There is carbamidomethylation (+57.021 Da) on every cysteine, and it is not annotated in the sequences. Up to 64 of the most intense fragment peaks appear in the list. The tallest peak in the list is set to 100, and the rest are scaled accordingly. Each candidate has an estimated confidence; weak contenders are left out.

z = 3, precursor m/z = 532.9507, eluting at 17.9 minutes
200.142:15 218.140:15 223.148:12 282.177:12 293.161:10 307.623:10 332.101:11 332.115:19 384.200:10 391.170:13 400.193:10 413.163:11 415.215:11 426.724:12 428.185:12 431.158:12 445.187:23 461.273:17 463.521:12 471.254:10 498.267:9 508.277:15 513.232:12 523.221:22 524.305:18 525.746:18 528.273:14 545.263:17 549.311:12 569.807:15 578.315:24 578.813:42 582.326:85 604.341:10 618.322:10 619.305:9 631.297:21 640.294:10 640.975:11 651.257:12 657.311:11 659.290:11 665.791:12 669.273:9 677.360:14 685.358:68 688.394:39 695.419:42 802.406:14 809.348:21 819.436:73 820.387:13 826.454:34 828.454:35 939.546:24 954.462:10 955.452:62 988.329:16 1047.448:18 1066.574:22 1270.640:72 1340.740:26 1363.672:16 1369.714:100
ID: NLVDSEIMIGHLQK (99%)
Modifications: none
Molecular formula: C69H117N19O22S
Bonds covered: 7 of 13
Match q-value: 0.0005
Precursor neutral mass: 1595.830 Da
Order not fixed by the main ion series: N1-L2, S5-E6, G10-K14
Labelled peaks: a2+ (200.142), int LVDS (415.215), y10-NH3++ (569.807), y10++ (578.315), y5+ (582.326), b6-H2O+ (640.294), y12++ (685.358), y6+ (695.419), y7+ (826.454), y8+ (939.546), y11+ (1270.640), y12+ (1369.714)

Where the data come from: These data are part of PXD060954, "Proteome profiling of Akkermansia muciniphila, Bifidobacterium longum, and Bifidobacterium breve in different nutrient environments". Species sampled: Akkermansia muciniphila ATCC BAA-835. Experimental condition: strain: ATCC BAA-835; treatment: monoculture; medium: BHI base medium; material: cell pellet; time: 24 h. Proteins were digested with trypsin. Data were collected on timsTOF Pro.